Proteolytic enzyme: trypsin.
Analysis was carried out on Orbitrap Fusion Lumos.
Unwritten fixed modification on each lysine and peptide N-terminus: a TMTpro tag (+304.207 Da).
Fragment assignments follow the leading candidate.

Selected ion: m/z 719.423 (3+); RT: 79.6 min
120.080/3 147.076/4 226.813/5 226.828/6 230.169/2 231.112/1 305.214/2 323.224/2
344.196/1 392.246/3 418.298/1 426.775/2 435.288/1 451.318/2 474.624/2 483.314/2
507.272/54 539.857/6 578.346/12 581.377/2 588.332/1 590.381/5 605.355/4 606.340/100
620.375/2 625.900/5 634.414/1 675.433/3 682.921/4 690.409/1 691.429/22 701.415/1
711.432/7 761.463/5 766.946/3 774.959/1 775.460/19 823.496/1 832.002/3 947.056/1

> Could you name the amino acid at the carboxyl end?
Q = glutamine.

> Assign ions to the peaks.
{"y1": 147.076, "b2++": 426.775, "b3++": 483.314, "b4++": 539.857, "b5++": 590.381, "b6++": 625.900, "b7++": 682.921, "b8++": 711.432, "b9++": 775.460, "b10++": 832.002, "b5-H2O++": 581.377, "b9-NH3++": 766.946, "b10-NH3++": 823.496, "b12-H2O++": 947.056, "immonium F": 120.080, "intact tag": 305.214}

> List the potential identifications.
KDLLTANGQIFTVQ
Reliability: 99%
Alternatives: n/a

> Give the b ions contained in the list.
b2, b3, b4, b5, b6, b7, b8, b9 and b10.

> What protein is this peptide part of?
Malate dehydrogenase (mdh, P61973), residues 101 to 114.

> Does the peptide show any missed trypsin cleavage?
1, after K1.

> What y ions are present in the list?
y1.